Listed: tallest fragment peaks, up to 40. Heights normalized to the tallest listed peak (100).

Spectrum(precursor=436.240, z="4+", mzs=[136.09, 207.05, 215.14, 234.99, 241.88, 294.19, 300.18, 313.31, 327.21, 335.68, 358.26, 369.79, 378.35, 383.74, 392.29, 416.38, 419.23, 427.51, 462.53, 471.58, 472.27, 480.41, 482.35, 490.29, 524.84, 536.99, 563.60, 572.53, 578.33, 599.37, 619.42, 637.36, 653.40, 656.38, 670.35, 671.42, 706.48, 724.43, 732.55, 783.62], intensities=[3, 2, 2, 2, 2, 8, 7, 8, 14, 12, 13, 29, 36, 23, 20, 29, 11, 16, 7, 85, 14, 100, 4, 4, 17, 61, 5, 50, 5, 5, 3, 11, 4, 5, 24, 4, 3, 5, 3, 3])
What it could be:
* GLHYQALQVLHTYAK - 99%
Formula: C81H124N22O21 | Calculated mass: 1740.9311 Da | Cleavages seen: 8 of 14 | Protein: Probable glycine dehydrogenase (decarboxylating) subunit 1 (gcvPA, P64217) | Species: Staphylococcus aureus | Observed mass: 1740.931 Da
Fragment annotation:
* 480.41 = y8++
* 471.58 = y8-H2O++ or b4
* 536.99 = y9++
* 572.53 = y10++
* 416.38 = y7++
* 670.35 = b6
* 392.29 = b7++
* 524.84 = y13+++
* 335.68 = b6++
* 300.18 = b5++
* 599.37 = b5
* 671.42 = b6 M+1
* 482.35 = y4
* 653.40 = b6-NH3
* 136.09 = immonium Y
* 732.55 = y6
* 619.42 = y5
* 783.62 = b7

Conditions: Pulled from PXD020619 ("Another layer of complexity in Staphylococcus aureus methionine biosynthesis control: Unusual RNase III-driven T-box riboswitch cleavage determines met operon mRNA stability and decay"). The sample under study is from Staphylococcus aureus subsp. aureus str. Newman. Recorded for this sample: strain: Newman; material: cells; medium: chemically defined medium without methionine; treatment: methionine addition after methionine deprivation; dose: 10 mM methionine. Protein digestion was performed with trypsin. Expect fragment mass errors of up to 0.5 m/z.